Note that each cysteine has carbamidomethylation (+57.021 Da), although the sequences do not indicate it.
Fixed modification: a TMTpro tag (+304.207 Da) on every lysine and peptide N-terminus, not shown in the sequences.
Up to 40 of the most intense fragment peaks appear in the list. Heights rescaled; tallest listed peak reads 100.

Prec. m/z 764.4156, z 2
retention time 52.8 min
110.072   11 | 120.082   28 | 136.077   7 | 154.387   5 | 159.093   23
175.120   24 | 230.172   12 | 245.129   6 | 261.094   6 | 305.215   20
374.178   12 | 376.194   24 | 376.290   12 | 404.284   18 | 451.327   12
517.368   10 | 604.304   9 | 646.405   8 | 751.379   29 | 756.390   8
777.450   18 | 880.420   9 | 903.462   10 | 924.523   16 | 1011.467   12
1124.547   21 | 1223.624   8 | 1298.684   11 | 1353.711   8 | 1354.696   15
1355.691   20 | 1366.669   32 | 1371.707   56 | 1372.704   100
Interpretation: VLMEFVENSR (99%)
PTMs: only the fixed ones
Calculated monoisotopic mass: 1526.8088 Da
Bonds covered: 7 of 9
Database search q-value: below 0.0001
Source protein: Choline transporter-like protein 1 (Slc44a1, Q6X893)
Protein positions: 620-629
Neutral mass: 1526.817 Da
Residues whose order the peaks leave open: V6-E7, N8-S9
Peak identities: 175.120 = y1 | 376.194 = y3 | 604.304 = y5 | 751.379 = y6 | 880.420 = y7 | 1011.467 = y8 | 1124.547 = y9 | 404.284 = b1 | 517.368 = b2 | 777.450 = b4 | 924.523 = b5 | 1353.711 = b9 | 376.290 = a1 | 374.178 = internal-LME | 120.082 = immonium F | 305.215 = cleaved tag

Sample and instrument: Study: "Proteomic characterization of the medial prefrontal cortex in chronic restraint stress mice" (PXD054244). The origin of the sample is Mus musculus. Conditions of this sample: material: medial prefrontal cortex. The peptides come from proteins digested with trypsin. Measurements were performed with Orbitrap Fusion Lumos as the instrument.